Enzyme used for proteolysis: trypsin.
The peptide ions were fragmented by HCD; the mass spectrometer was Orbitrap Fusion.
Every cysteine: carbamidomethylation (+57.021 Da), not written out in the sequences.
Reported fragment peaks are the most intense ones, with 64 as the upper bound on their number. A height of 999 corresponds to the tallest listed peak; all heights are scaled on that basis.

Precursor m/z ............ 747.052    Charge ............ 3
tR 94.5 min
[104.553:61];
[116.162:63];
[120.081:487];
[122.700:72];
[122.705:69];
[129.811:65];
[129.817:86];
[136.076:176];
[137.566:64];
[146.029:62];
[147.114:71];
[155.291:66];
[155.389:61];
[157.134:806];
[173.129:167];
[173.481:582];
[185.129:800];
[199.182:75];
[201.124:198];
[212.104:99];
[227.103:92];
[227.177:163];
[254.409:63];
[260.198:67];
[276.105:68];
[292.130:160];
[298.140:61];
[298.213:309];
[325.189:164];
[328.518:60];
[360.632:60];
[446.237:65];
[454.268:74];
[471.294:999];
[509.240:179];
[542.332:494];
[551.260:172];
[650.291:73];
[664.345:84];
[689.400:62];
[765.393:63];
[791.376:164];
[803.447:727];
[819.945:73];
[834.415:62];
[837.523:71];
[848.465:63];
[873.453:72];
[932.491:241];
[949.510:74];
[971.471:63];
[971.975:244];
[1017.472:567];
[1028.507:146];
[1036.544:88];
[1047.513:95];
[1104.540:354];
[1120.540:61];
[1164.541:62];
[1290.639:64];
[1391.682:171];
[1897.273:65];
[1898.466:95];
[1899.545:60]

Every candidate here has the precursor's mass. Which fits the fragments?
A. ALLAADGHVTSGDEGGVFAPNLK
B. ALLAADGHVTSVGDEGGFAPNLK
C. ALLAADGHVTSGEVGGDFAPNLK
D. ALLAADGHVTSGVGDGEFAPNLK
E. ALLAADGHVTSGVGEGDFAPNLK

Best fit: B

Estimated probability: 0.99
Annotation:
120.08  immonium F
147.11  y1
157.13  a2
173.13  internal-VT-CO
185.13  b2
199.18  internal-LL-CO
201.12  internal-VT
212.10  internal-PN
227.18  internal-LL
260.20  y2
298.21  b3
325.19  internal-PNL
454.27  y4-NH3
471.29  y4
542.33  y5
689.40  y6
803.45  y8
834.42  y17-NH3^2
848.47  b9
932.49  y9
949.51  b10
971.47  y20^2
1036.54  b11
1047.51  y10
1104.54  y11
1290.64  y13
1391.68  y14